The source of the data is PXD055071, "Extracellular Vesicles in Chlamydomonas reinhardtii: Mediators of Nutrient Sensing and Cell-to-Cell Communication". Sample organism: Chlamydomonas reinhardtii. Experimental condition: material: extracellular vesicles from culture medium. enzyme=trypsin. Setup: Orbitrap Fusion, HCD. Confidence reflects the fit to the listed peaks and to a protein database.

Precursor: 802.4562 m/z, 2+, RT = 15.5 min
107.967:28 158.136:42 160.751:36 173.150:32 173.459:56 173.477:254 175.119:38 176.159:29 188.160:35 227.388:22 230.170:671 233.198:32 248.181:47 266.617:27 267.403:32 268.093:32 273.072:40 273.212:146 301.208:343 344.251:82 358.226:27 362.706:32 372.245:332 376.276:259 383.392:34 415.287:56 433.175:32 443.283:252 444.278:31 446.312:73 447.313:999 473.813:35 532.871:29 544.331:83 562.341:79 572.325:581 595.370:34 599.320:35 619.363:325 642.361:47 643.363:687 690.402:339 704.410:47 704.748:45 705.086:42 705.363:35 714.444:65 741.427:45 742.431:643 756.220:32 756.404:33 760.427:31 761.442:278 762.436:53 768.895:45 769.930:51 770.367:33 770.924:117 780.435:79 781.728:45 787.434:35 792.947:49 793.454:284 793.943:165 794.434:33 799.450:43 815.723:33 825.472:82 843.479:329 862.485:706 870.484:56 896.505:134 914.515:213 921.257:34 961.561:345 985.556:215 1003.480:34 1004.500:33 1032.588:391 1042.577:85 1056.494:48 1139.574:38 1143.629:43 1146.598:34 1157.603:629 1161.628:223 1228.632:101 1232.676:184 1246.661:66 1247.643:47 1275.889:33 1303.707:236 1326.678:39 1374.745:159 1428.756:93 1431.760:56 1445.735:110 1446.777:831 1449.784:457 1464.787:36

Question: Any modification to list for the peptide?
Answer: The answer is yes: a TMT 6/10/11-plex tag on the N-terminus and a TMT 6/10/11-plex tag on K13.

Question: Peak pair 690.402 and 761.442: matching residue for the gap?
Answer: The observed gap, 71.040, agrees with the residue mass of alanine (A), 71.037.

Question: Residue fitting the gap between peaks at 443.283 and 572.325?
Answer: The match is glutamate (E): gap 129.042, residue mass 129.043.

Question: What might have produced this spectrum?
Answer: (tmt)-AAAEAVTAAGDAK(tmt)
Assignment confidence: very high

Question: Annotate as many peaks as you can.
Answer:
376.28 → y1
447.31 → y2
562.34 → y3
619.36 → y4
690.40 → y5
761.44 → y6
862.49 → y7
961.56 → y8
1032.59 → y9
1161.63 → y10
1232.68 → y11
1303.71 → y12
301.21 → b1
372.25 → b2
443.28 → b3
572.33 → b4
643.36 → b5
742.43 → b6
843.48 → b7
914.52 → b8
985.56 → b9
1042.58 → b10
1157.60 → b11
1228.63 → b12
544.33 → y3-H2O
1143.63 → y10-H2O
825.47 → b7-H2O
896.51 → b8-H2O
273.21 → a1
344.25 → a2
415.29 → a3
793.45 → precursor-H2O++
793.94 → precursor-NH3++
230.17 → whole tag

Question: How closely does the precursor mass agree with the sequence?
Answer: Taking 802.4564 as the calculated m/z, the error equals -0.3 ppm.